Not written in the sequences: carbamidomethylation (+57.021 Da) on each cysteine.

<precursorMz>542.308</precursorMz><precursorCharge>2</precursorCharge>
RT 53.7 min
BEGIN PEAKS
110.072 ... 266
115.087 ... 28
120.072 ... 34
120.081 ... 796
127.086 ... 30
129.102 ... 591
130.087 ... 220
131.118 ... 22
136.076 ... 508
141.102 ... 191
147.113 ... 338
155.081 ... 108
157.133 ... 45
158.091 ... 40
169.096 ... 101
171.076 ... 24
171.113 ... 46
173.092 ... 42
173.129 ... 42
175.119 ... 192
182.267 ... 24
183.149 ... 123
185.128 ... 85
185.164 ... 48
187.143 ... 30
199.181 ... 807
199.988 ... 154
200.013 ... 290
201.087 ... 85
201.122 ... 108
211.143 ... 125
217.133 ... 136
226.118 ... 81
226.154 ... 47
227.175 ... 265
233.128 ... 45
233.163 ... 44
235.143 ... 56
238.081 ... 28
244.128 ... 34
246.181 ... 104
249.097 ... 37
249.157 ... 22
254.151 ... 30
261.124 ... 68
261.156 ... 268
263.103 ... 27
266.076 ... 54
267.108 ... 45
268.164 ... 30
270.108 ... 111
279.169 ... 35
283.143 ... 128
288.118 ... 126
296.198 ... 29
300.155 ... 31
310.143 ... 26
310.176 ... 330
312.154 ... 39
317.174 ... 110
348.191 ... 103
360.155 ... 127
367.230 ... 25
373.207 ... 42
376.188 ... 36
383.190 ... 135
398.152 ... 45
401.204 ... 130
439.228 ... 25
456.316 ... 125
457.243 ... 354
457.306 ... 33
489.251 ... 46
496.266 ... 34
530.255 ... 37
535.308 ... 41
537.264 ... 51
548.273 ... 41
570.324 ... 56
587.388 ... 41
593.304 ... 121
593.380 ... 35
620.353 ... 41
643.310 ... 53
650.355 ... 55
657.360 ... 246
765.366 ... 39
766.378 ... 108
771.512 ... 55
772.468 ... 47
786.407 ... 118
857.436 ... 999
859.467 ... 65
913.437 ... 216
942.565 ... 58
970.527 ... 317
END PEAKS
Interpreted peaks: 120.081 = F immonium; 129.102 = y1-H2O; 130.087 = y1-NH3; 136.076 = Y immonium; 147.113 = y1; 157.133 = internal LA-CO; 173.092 = internal AE-CO; 173.129 = internal SL-CO; 185.128 = internal LA; 199.181 = a2; 201.087 = internal AE; 201.122 = internal SL; 227.175 = b2; 270.108 = internal AES-H2O; 288.118 = internal AES; 310.176 = y2; 348.191 = internal SLF; 401.204 = internal LAES; 457.243 = y3; 570.324 = y4; 657.360 = y5; 786.407 = y6; 857.436 = y7; 970.527 = y8
Putative peptide: ILAESLFYK
Estimated probability: 99%
Competing matches: nothing close
Modified residues: none
Formula: C53H82N10O14
Theoretical neutral mass: 1082.6012 Da
Matched intensity: 57%
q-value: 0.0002
From protein: Indole-3-acetaldehyde oxidase (LOC724933, A0A7M7IGD2)
Location: 494-502
Precursor neutral mass: 1082.601 Da
Residues whose order the peaks leave open: none

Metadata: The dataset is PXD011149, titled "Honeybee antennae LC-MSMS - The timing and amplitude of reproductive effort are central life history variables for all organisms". Sample source (organism): Apis mellifera. Digestion: trypsin. MS/MS acquired on Q Exactive.